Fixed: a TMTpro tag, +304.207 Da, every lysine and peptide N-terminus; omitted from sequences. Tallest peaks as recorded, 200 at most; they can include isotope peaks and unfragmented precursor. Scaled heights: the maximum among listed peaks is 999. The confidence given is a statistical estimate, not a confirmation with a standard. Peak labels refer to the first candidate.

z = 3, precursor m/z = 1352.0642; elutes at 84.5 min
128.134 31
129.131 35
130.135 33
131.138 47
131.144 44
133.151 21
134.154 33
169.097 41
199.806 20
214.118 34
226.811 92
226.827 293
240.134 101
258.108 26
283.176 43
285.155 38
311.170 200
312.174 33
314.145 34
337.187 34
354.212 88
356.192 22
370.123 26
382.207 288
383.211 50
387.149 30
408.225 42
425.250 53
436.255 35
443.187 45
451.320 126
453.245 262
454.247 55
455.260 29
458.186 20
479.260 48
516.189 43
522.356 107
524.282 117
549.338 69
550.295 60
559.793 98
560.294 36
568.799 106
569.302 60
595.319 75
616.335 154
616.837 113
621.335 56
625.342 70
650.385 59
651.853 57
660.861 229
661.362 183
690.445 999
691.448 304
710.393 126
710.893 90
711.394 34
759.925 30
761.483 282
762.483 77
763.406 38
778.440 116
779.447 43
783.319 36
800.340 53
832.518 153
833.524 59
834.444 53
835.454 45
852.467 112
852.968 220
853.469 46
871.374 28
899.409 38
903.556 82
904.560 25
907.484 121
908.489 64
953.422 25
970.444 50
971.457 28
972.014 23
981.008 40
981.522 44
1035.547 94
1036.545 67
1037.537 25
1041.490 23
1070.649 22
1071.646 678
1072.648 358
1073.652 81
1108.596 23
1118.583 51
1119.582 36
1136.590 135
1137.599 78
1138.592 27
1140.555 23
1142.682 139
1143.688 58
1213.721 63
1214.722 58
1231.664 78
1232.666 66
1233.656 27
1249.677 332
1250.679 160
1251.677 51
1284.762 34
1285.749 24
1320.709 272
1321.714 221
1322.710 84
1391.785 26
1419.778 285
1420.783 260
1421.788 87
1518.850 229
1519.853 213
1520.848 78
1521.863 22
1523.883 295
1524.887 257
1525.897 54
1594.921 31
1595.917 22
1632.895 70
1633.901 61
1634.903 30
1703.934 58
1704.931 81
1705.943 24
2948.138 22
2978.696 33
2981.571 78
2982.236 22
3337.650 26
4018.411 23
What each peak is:
y1: 451.32
y2: 522.36
y4: 690.45
y5: 761.48
y6: 832.52
y7: 903.56
y9: 1071.65
y10: 1142.68
y11: 1213.72
y12: 1284.76
y15: 1523.88
y16: 1594.92
b1: 436.26
b2: 549.34
b3: 650.39
b5: 778.44
b6: 907.48
b7: 1035.55
b8: 1136.59
b9: 1249.68
b10: 1320.71
b11: 1419.78
b12: 1518.85
b13: 1632.90
b14: 1703.93
b8-H2O: 1118.58
b9-H2O: 1231.66
a8: 1108.60
a11: 1391.79
internal-AP: 169.10
internal-VN: 214.12
internal-AAP: 240.13
internal-EQ: 258.11
internal-VNA: 285.16
internal-AAAP: 311.17
internal-NAQ: 314.15
internal-PAAAA: 382.21
internal-QEE: 387.15
internal-NAQE: 443.19
internal-PAAAAA: 453.25
internal-AQEE: 458.19
internal-PAAAAP: 479.26
internal-QEEE: 516.19
reporter: 128.13
reporter: 129.13
reporter: 130.14
reporter: 131.14
reporter: 131.14
reporter: 133.15
reporter: 134.15
internal-AAAP isotope: 312.17
internal-PAAAA isotope: 383.21
internal-PAAAAA isotope: 454.25
y4 isotope: 691.45
y5 isotope: 762.48
b5 isotope: 779.45
y6 isotope: 833.52
y7 isotope: 904.56
b6 isotope: 908.49
b7 isotope: 1036.55
y9 isotope: 1072.65
y9 2nd isotope: 1073.65
b8-H2O isotope: 1119.58
b8 isotope: 1137.60
y10 isotope: 1143.69
y11 isotope: 1214.72
b9-H2O isotope: 1232.67
b9 isotope: 1250.68
b9 2nd isotope: 1251.68
b10 isotope: 1321.71
b10 2nd isotope: 1322.71
b11 isotope: 1420.78
b11 2nd isotope: 1421.79
b12 isotope: 1519.85
b12 2nd isotope: 1520.85
b12 3rd isotope: 1521.86
y15 isotope: 1524.89
y15 2nd isotope: 1525.90
y16 isotope: 1595.92
b13 isotope: 1633.90
b13 2nd isotope: 1634.90
b14 isotope: 1704.93
b14 2nd isotope: 1705.94
Leading candidate: MITGAEQTIAVVNAQEEEVAAAPAAAAAPAAAAPAAK - 0.99
PTMs: only the fixed ones
Elemental formula: C164[13C]14H295N43[15N]4O57S
Precursor error: +0.1 ppm
Backbone bonds with an ion: 25 of 36
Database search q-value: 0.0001
Observed mass: 4053.171 Da

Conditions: Sampled organism(s): Bdellovibrio bacteriovorus HD100. Experimental condition: strain: HD100 and K-12 MG1655; material: cell pellet; genotype: wild type; medium: Ca/HEPES buffer. Proteins were proteolysed with trypsin. Source instrument: Orbitrap Fusion Lumos.